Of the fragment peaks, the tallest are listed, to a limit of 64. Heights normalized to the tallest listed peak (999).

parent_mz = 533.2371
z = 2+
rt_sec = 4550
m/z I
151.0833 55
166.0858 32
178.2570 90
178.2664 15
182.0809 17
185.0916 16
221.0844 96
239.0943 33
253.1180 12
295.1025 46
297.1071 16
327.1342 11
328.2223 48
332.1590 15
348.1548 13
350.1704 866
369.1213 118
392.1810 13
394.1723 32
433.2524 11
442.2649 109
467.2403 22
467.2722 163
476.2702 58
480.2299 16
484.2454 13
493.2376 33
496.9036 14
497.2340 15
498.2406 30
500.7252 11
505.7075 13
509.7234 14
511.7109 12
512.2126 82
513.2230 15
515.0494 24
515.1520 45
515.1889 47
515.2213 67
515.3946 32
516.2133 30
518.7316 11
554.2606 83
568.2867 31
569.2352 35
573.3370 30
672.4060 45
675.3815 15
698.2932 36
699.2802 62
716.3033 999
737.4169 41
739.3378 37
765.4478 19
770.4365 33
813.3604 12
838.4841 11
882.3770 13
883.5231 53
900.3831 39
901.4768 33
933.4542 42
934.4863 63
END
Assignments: 166.0858 = y1 +F, 253.1180 = y2 +S, 350.1704 = y3 +P, 497.2340 = y4 +F, 554.2606 = y5 +G, 739.3378 = y7 +GQ, 327.1342 = b2 +YY, 512.2126 = b4 +GQ, 569.2352 = b5 +G, 716.3033 = b6 +F, 813.3604 = b7 +P, 900.3831 = b8 +S, 332.1590 = y3-H2O, 698.2932 = b6-H2O, 699.2802 = b6-NH3, 882.3770 = b8-H2O, 185.0916 = internal PS
First choice: YYGQGFPSF, probability 0.99
Modified residues: none; Theoretical neutral mass: 1064.4603 Da; Precursor error: -0.7 ppm; Share of listed intensity explained: 57%; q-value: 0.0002; Measured neutral mass: 1064.460 Da
Likely also present: IFIAQVNNF, charge 2, m/z 533.29; its peaks: 394.1723 = y3, 493.2376 = y4, 573.3370 = b5, 672.4060 = b6

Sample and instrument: The sample originates from Homo sapiens. Sample details: material: brain tumor tissue; clinical group: medulloblastoma; extract: HLA class I immunoprecipitation (W6/32). The samples were not digested with a protease. The spectra come from Orbitrap Fusion Lumos, and fragmentation was by CID.